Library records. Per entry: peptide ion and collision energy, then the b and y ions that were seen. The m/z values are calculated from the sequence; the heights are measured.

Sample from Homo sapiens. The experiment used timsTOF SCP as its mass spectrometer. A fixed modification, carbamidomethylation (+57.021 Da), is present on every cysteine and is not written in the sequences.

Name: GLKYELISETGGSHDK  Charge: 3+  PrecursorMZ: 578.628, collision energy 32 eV
262.140	24 = y_2
296.160	17 = b_5++
299.208	14 = b_3
300.640	19 = y_6++
351.164	33 = y_7++
399.199	20 = y_3
409.245	14 = b_7++
415.686	18 = y_8++
452.761	17 = b_8++
459.202	40 = y_9++
462.271	38 = b_4
486.231	11 = y_4
515.744	11 = y_10++
517.282	14 = b_9++
543.252	38 = y_5
572.286	15 = y_11++
591.314	76 = b_5
600.274	98 = y_6
636.807	13 = y_12++
701.321	88 = y_7
704.398	100 = b_6
718.339	13 = y_13++
782.386	18 = y_14++
794.386	29 = b_15++
817.482	27 = b_7
830.364	48 = y_8
904.514	16 = b_8
917.396	58 = y_9
1030.480	26 = y_10
1033.556	7 = b_9
1134.604	8 = b_10
1143.564	10 = y_11

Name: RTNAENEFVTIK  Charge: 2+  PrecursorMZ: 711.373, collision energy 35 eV
260.197	15 = y_2
361.245	100 = y_3
443.236	32 = b_4
460.313	26 = y_4
572.279	33 = b_5
607.381	27 = y_5
686.322	33 = b_6
736.424	19 = y_6
815.364	14 = b_7
850.467	14 = y_7
962.433	24 = b_8
1061.501	27 = b_9
1162.549	26 = b_10
1275.633	11 = b_11

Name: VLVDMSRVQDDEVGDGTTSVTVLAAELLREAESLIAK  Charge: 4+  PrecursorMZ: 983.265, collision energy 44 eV
427.255	71 = b_4
531.350	41 = y_5
558.296	88 = b_5
629.808	100 = b_11++
660.393	75 = y_6
694.330	54 = b_12++
721.914	63 = y_13++
743.864	95 = b_13++
757.433	76 = y_14++
772.375	69 = b_14++
801.429	27 = b_7
813.975	81 = y_15++
860.472	38 = y_8
900.497	40 = b_8
963.567	70 = y_18++
1007.083	70 = y_19++
1028.556	37 = b_9
1057.607	58 = y_20++
1136.642	49 = y_22++
1143.583	29 = b_10
1442.821	20 = y_13

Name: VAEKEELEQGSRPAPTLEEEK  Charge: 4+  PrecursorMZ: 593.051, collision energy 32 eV
276.155	14 = y_2
405.198	30 = y_3
423.216	42 = y_7++
528.764	32 = b_9++
534.241	31 = y_4
557.275	32 = b_10++
557.293	21 = b_5
585.312	40 = y_10++
647.325	50 = y_5
657.338	100 = y_12++
678.841	39 = b_12++
686.336	32 = b_6
721.368	90 = y_13++
748.372	23 = y_6
785.889	31 = y_14++
799.420	20 = b_7
842.431	52 = y_15++
845.425	29 = y_7
906.952	25 = y_16++
928.462	21 = b_8
971.474	24 = y_17++
1013.515	13 = y_9
1035.521	26 = y_18++
1356.675	24 = b_12

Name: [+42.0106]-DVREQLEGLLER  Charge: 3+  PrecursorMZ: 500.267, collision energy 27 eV
304.162	52 = y_2
335.661	69 = b_5++
415.243	100 = y_7++
417.246	65 = y_3
485.235	67 = b_8++
542.257	32 = b_4
587.351	38 = y_5
670.315	52 = b_5
716.394	64 = y_6
783.400	50 = b_6
829.478	49 = y_7
912.442	44 = b_7
969.464	61 = b_8